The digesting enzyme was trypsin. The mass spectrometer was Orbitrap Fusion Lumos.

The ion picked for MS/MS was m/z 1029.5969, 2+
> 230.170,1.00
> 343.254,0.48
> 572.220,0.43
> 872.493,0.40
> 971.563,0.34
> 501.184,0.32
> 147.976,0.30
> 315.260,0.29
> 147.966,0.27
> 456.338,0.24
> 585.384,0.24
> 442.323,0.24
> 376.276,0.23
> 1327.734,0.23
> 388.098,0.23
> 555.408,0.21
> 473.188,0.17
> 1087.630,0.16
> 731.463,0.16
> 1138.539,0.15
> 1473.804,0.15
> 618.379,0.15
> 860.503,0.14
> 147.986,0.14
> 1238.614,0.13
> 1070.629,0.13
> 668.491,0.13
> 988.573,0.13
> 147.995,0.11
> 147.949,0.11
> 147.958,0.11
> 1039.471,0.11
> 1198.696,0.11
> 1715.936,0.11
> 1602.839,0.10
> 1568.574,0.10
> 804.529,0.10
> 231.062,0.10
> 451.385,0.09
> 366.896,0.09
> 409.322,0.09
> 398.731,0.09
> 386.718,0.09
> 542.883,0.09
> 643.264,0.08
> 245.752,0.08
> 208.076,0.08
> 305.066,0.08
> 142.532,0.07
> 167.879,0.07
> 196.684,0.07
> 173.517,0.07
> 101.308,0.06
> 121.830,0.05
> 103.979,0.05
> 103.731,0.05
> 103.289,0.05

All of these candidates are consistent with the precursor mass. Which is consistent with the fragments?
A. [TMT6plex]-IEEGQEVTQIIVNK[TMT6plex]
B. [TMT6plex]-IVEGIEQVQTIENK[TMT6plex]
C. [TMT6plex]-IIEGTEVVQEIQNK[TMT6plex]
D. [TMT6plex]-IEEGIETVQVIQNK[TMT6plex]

Option C.

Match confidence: confident
Peaks accounted for: 230.170 is tag ion, 315.260 is a1+, 343.254 is b1+, 376.276 is y1+, 456.338 is b2+, 585.384 is b3+, 618.379 is y3+, 731.463 is y4+, 860.503 is y5+, 872.493 is b6+, 971.563 is b7+, 988.573 is y6+, 1070.629 is b8+, 1087.630 is y7+, 1198.696 is b9+, 1327.734 is b10+, 1473.804 is y11+, 1602.839 is y12+, 1715.936 is y13+